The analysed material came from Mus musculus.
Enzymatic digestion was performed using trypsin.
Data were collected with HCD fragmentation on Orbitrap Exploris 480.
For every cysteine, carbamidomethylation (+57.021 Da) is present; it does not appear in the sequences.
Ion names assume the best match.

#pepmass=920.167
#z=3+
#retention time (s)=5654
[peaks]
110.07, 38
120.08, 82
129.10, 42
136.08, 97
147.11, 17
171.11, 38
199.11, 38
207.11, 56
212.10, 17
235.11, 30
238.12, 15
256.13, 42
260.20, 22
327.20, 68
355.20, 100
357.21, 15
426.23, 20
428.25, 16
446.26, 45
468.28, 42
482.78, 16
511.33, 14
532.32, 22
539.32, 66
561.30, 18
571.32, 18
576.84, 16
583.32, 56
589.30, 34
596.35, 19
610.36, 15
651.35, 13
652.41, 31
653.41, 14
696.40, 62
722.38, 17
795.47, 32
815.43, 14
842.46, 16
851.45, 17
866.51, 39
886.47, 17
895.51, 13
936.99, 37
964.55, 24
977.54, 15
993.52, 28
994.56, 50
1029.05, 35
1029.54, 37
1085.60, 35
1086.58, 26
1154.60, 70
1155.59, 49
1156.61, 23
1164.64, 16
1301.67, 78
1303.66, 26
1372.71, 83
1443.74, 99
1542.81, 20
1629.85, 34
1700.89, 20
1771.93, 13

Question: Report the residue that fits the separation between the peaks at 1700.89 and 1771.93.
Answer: The peaks are 71.04 apart, matching alanine (A) with residue mass 71.04.

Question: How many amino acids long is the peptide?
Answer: A total of 27 residues.

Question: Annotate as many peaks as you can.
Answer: 147.11 (y1 +K), 260.20 (y2 +I), 446.26 (y4 +GE), 583.32 (y5 +H), 696.40 (y6 +L), 795.47 (y7 +V), 866.51 (y8 +A), 994.56 (y9 +Q), 1154.60 (y10 +C), 1301.67 (y11 +F), 651.35 (y11++), 1372.71 (y12 +A), 1443.74 (y13 +A), 722.38 (y13++), 1542.81 (y14 +V), 1629.85 (y15 +S), 815.43 (y15++), 1700.89 (y16 +A), 1771.93 (y17 +A), 886.47 (y17++), 936.99 (y18++ +T), 993.52 (y19++ +I), 1029.05 (y20++ +A), 1085.60 (y21++ +I), 235.11 (b2 +YA), 589.30 (b6), 129.10 (y1-H2O), 428.25 (y4-H2O), 977.54 (y9-NH3), 207.11 (a2), 561.30 (a6), 171.11 (int VA), 199.11 (int PT), 238.12 (int PTG-H2O), 256.13 (int PTG), 355.20 (int PTGV), 357.21 (int AITA), 468.28 (int PTGVI), 539.32 (int PTGVIA), 110.07 (immonium H), 120.08 (immonium F), 136.08 (immonium Y)

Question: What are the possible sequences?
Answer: YAPTGVIAITAASVAAFCQAVLHGEIK
Posterior probability: 90%
Lower-ranked matches: nothing close

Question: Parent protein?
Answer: Protein disulfide-isomerase A2 (Pdia2, D3Z6P0), residues 350 to 376.

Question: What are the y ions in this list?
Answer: y1, y2, y4, y5, y6, y7, y8, y9, y10, y11, y12, y13, y14, y15, y16, y17, y18, y19, y20 and y21.

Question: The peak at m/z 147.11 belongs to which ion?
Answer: The m/z 147.11 peak is y1, meaning the last residue (K), charge 1+.